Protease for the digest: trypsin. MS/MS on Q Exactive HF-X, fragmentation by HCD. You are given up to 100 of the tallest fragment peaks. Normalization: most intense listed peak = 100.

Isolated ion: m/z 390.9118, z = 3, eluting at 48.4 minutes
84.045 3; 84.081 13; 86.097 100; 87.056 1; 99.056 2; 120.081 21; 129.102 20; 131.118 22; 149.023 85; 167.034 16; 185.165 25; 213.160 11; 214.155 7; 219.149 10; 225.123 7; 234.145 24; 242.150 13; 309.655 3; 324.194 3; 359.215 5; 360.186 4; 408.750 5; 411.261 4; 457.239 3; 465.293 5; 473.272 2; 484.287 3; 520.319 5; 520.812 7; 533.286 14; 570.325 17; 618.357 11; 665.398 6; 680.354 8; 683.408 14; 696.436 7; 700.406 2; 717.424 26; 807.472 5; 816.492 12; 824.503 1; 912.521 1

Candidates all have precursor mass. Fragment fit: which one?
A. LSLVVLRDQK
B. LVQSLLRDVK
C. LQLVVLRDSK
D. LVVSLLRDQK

The answer is LQLVVLRDSK, option C. Matched b and y ions: 0 for A, 1 for B, 8 for C and 1 for D.

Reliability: secure, 99%
Fragment assignments:
- 86.097: Imm-L/I
- 717.424: y6
- 185.165: internal LV-CO
- 234.145: y2
- 129.102: y1-H2O
- 84.081: Imm-K-NH3
- 242.150: b2
- 816.492: y7
- 618.357: y5
- 213.160: internal LV
- 214.155: a2
- 225.123: b2-NH3
- 520.812: y9-NH3++
- 408.750: y7++
- 465.293: y8++
- 520.319: y9-H2O++
- 359.215: y6++
- 84.045: Imm-Q-NH3
- 484.287: internal VLRD